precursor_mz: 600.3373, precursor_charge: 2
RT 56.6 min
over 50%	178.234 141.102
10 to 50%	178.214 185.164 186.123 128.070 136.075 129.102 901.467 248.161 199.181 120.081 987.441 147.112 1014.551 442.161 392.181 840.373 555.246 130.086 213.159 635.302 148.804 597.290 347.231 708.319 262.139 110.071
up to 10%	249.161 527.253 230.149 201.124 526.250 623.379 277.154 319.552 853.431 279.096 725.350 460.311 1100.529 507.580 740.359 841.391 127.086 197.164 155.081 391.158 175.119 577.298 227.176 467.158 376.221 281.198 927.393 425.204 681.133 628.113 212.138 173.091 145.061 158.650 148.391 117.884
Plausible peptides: {"[Carbamidomethyl]-KLYDYLVTK": "65%", "K[Carbamidomethyl]LYDYLVTK": "25%"}
The fragments leave the site open.
Observed mass: 1198.660 Da
What each peak is for the first candidate: b1 = 186.123, immonium Y = 136.075, y1-H2O = 129.102, y7 = 901.467, y2 = 248.161, y1 = 147.112, y8 = 1014.551, int YDY = 442.161, int LYD = 392.181, int LYDY = 555.246, y1-NH3 = 130.086, y3 = 347.231, y2-H2O = 230.149, y5 = 623.379, b6 = 853.431, y4 = 460.311, b5 = 740.359, b4 = 577.298, int YLV = 376.221, b2-H2O = 281.198

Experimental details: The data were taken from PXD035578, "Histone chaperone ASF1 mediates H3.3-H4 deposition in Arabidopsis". In terms of species, the sample is from Arabidopsis thaliana. Conditions of this sample: strain: Col-0; method: IP-MS, 140 min gradient, Orbitrap. The digesting enzyme was trypsin. The technique used to fragment the peptides was HCD.